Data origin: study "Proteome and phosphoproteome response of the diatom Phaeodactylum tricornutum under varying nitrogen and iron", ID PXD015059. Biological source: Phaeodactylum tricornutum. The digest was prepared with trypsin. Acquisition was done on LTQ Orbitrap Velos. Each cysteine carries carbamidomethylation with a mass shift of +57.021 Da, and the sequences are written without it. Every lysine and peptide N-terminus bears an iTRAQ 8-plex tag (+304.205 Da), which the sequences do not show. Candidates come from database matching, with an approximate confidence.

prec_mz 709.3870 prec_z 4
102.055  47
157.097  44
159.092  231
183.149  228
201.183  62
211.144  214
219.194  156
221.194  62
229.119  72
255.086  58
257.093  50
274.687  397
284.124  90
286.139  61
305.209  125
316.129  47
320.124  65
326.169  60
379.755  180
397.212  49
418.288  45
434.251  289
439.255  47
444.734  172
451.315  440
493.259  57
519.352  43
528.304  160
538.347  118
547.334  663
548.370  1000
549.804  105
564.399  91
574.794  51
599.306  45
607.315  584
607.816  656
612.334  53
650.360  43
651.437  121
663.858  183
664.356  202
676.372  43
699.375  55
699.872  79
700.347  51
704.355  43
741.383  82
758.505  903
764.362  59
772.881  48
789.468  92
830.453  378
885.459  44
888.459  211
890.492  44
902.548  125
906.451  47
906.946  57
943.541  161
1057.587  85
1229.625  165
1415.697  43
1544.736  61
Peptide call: NAHNFPLDLASGEVLPVALTAPAVN (85%); else something else (15%)
Explained intensity: 25%
Bonds covered: 7 of 24
Taxon: Phaeodactylum tricornutum
Stretches of unproven order: N1-F5, S11-V14, L15-N25
Assignments: b(5) (888.46), b(5)++ (444.73), b(6)++ +P (493.26), b(7)++ +L (549.80), b(8)++ +D (607.32), b(9)++ +L (663.86), b(10)++ +A (699.38), b(14)++ (885.46), y(3)-NH3 (286.14), imm E (102.06), whole tag (305.21), b(8)++ isotope (607.82), b(9)++ isotope (664.36), b(10)++ isotope (699.87)